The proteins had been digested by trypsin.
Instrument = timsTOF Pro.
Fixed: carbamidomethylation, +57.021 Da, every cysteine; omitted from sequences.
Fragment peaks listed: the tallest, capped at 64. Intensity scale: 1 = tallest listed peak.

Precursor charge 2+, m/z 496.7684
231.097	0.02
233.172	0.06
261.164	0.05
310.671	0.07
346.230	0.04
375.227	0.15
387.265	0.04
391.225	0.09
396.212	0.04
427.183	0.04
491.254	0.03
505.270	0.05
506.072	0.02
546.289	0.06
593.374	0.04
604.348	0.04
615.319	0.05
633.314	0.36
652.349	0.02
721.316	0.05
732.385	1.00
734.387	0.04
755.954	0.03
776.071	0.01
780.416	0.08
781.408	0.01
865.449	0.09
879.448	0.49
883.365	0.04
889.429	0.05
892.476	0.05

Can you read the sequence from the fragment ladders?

The precursor sits at m/z 496.7684 with charge 2+, so the neutral mass is 991.522 Da.

y series, C-terminal end first, starting from the mass of water plus a proton (19.018):
y(n) 375.227: +356.209 = residues not identified by this step
y(n) 633.314: +258.087 = a mass that would fit E + E
y(n) 732.385: +99.071 = V
y(n) 879.448: +147.063 = F
From the final y ion to the whole peptide (MH+): 113.08 = L/I

Together the steps give LFV[258.087 Da][356.209 Da], with each open stretch written as its mass. Any L could be I.

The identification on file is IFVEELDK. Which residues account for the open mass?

EE weighs 258.085, for the gap of 258.087.
LDK weighs 356.206, for the gap of 356.209.
The peptide's calculated mass is 991.523 Da.

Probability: 95%
Matched peaks:
- 261.16: b2
- 375.23: y3
- 633.31: y5
- 732.39: y6
- 879.45: y7